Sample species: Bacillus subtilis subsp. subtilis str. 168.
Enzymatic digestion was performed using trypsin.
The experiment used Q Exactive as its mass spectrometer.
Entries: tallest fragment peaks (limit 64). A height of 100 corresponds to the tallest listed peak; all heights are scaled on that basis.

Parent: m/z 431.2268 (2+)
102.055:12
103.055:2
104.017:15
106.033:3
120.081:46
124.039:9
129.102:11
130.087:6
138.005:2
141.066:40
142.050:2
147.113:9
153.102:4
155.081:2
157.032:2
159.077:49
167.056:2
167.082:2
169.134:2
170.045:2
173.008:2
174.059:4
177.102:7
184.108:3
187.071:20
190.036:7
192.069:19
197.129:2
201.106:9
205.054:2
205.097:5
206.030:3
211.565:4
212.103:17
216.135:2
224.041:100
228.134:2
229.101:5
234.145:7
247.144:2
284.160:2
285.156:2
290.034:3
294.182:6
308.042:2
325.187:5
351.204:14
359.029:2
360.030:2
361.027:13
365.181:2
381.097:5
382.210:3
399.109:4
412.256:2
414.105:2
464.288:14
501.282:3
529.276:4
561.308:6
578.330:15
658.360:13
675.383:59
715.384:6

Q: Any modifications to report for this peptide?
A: No.

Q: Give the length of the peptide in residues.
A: It has 8 residues.

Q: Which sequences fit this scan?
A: GEPNLGFK
Probability: 99%

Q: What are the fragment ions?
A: 147.113 y_1 | 294.182 y_2 | 351.204 y_3 | 464.288 y_4 | 578.330 y_5 | 675.383 y_6 | 187.071 b_2 | 129.102 y_1-18 | 130.087 y_1-17 | 561.308 y_5-17 | 658.360 y_6-17 | 159.077 a_2 | 177.102 internal-GF-28 | 184.108 internal-PN-28 | 205.097 internal-GF | 212.103 internal-PN | 228.134 internal-NL | 285.156 internal-NLG | 325.187 internal-PNL | 382.210 internal-PNLG | 529.276 internal-PNLGF | 102.055 Imm-E | 120.081 Imm-F